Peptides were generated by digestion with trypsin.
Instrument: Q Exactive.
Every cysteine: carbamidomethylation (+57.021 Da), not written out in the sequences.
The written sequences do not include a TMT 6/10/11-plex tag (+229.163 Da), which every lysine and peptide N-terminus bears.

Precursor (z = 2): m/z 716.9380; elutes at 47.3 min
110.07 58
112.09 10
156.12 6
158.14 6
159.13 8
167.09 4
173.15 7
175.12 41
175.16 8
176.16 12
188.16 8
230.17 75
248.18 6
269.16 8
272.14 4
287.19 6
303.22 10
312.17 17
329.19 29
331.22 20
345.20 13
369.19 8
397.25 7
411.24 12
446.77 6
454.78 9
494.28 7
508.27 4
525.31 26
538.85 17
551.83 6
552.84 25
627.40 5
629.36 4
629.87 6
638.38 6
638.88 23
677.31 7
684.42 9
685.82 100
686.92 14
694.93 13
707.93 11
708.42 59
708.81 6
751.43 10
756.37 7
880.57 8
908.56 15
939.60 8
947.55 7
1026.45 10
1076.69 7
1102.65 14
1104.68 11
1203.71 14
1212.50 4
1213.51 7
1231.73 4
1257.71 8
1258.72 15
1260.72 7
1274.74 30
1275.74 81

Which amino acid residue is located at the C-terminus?
Arginine (R).

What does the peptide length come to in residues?
9 residues in total.

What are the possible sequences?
{"TYGKPVPGR": "95%"}

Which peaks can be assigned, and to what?
230.17 = intact tag | 708.42 = precursor-NH3++ | 175.12 = y1 | 329.19 = y3 | 525.31 = y5 | 552.84 = b6++ | 331.22 = b1 | 312.17 = y3-NH3 | 908.56 = b4 | 1102.65 = y8 | 707.93 = precursor-H2O++ | 1104.68 = b6 | 112.09 = imm R-NH3 | 303.22 = a1 | 454.78 = b4++ | 880.57 = a4 | 939.60 = y7 | 494.28 = b2 | 1076.69 = a6 | 551.83 = y8++

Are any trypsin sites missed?
Missed cleavages: none.

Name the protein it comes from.
Alpha-2-macroglobulin (A2M, Q7SIH1), residues 255 to 263.

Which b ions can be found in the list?
b1, b2, b4 and b6.

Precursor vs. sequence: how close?
The computed m/z is 716.9375; the error is therefore +0.7 ppm.